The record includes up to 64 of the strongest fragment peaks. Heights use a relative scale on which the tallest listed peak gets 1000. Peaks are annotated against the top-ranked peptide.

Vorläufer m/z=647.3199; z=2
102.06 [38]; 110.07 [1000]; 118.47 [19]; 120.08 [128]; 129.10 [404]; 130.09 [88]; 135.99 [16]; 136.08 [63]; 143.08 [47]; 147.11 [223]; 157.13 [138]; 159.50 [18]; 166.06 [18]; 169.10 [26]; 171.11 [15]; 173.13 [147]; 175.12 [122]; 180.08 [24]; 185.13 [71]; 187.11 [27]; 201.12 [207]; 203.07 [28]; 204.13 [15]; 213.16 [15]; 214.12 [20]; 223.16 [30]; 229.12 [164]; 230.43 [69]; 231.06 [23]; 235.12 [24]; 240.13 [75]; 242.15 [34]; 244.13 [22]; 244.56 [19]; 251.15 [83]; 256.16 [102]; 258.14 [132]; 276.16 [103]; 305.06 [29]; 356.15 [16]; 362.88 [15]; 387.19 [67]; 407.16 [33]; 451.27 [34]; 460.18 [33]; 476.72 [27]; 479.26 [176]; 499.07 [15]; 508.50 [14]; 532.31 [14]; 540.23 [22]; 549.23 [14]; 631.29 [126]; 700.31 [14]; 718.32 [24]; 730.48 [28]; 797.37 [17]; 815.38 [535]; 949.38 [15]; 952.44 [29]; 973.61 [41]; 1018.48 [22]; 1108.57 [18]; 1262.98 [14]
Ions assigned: 110.07: imm(H); 815.38: y7; 129.10: y1-18; 147.11: y1; 201.12: a2; 479.26: b4; 229.12: b2; 258.14: y2-18; 631.29: y5; 276.16: y2; 130.09: y1-17; 251.15: internal LH; 387.19: y3-18; 102.06: imm(E); 451.27: a4; 223.16: internal LH-28; 952.44: y8; 476.72: y8^2+; 718.32: y6; 235.12: internal HP; 1018.48: b9; 540.23: internal PSPEE; 797.37: y7-18; 356.15: internal PEE; 700.31: y6-18
Top hit: DLLHPSPEEEK
How sure: 99%
Molecular formula: C56H88N14O21 | Calculated mass: 1292.6248 Da | Precursor mass error: +0.3 ppm | Explained intensity: 69% | Source protein: Small ribosomal subunit protein eS27 (Rps27, Q6ZWU9) | Measured neutral mass: 1292.625 Da | Residues the ladder does not order: D1-L2, P7-E9

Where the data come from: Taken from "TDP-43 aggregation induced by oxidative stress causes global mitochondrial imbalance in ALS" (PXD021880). Sample source (organism): Mus musculus. Proteins were digested with trypsin. Mass spectrometer: Q Exactive HF. Where isotope peaks gave a fragment's charge, it was converted to its singly charged m/z.